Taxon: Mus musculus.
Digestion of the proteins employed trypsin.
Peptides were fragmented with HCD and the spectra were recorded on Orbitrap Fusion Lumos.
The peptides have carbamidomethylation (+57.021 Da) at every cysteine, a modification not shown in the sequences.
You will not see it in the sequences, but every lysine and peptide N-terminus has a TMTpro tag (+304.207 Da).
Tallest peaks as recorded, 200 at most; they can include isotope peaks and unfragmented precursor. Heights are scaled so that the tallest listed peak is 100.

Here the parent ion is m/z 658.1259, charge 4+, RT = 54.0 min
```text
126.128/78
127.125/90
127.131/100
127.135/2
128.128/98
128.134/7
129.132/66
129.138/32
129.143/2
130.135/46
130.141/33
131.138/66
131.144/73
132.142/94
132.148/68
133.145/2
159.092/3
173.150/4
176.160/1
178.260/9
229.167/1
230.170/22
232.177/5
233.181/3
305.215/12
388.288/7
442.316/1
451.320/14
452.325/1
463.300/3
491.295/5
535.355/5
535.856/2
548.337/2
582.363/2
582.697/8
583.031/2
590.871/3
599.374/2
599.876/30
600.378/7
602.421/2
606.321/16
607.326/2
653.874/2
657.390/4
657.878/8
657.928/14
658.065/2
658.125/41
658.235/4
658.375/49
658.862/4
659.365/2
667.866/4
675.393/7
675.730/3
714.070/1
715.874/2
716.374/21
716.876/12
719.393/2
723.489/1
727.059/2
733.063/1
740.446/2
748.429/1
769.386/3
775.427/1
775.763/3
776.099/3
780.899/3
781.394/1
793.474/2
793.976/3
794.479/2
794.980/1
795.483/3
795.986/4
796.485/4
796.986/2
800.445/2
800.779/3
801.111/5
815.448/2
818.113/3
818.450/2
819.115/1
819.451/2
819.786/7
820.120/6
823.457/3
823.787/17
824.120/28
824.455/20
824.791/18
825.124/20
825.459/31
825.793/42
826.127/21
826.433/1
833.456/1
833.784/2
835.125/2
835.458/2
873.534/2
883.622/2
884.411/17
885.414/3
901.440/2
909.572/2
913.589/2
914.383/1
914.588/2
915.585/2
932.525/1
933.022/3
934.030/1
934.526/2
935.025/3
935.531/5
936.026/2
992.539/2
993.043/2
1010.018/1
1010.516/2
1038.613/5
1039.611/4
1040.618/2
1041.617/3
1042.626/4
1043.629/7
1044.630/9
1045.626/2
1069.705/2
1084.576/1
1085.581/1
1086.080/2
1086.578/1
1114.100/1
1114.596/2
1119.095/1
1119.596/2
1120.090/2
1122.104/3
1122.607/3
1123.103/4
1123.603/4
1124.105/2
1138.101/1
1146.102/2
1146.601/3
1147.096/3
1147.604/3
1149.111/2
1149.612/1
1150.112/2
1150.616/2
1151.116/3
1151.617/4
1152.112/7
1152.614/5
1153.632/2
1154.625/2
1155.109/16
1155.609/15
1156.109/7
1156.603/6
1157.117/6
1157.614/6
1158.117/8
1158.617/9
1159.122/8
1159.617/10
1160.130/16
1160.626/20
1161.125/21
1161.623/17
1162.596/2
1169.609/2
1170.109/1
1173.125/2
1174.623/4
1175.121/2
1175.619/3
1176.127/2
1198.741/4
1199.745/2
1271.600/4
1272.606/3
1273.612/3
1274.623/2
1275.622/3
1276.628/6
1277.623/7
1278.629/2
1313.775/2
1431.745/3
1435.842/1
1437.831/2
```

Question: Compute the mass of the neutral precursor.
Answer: The m/z less the proton mass (1.00728), all multiplied by 4, is 2628.474 Da.

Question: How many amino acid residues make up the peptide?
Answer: 10 residues.

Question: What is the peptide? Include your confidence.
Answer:
1) WDYDKN(deam)EWKK - 0.99

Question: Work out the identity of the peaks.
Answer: 451.320 -> y(1), 883.622 -> y(2), 442.316 -> y(2) 2+, 1069.705 -> y(3), 535.355 -> y(3) 2+, 1198.741 -> y(4), 599.876 -> y(4) 2+, 1313.775 -> y(5), 873.534 -> y(6) 2+, 582.697 -> y(6) 3+, 675.393 -> y(8) 3+, 491.295 -> b(1), 606.321 -> b(2), 769.386 -> b(3), 884.411 -> b(4), 1431.745 -> b(6), 716.374 -> b(6) 2+, 780.899 -> b(7) 2+, 727.059 -> b(9) 3+, 590.871 -> y(4)-H2O 2+, 463.300 -> a(1), 653.874 -> parent-NH3 4+, 658.125 -> parent 4+, 748.429 -> int(EWK), 826.433 -> int(DYDK), 159.092 -> immonium W, 305.215 -> cleaved tag, 126.128 -> reporter, 127.125 -> reporter, 127.131 -> reporter, 127.135 -> reporter, 128.128 -> reporter, 128.134 -> reporter, 129.132 -> reporter, 129.138 -> reporter, 129.143 -> reporter, 130.135 -> reporter, 130.141 -> reporter, 131.138 -> reporter, 131.144 -> reporter, 132.142 -> reporter, 132.148 -> reporter, 133.145 -> reporter, 452.325 -> y(1) isotope, 535.856 -> y(3) 2+ isotope, 583.031 -> y(6) 3+ isotope, 600.378 -> y(4) 2+ isotope, 607.326 -> b(2) isotope, 658.375 -> parent 4+ isotope, 675.730 -> y(8) 3+ isotope, 716.876 -> b(6) 2+ isotope, 781.394 -> b(7) 2+ isotope, 885.414 -> b(4) isotope, 1199.745 -> y(4) isotope

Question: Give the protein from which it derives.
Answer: Cytochrome c oxidase subunit 4 isoform 1, mitochondrial (Cox4i1, P19783), residues 160 to 169.

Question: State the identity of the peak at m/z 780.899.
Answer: The m/z 780.899 peak is b(7) 2+, meaning the first 7 residues (WDYDKNE), charge 2+.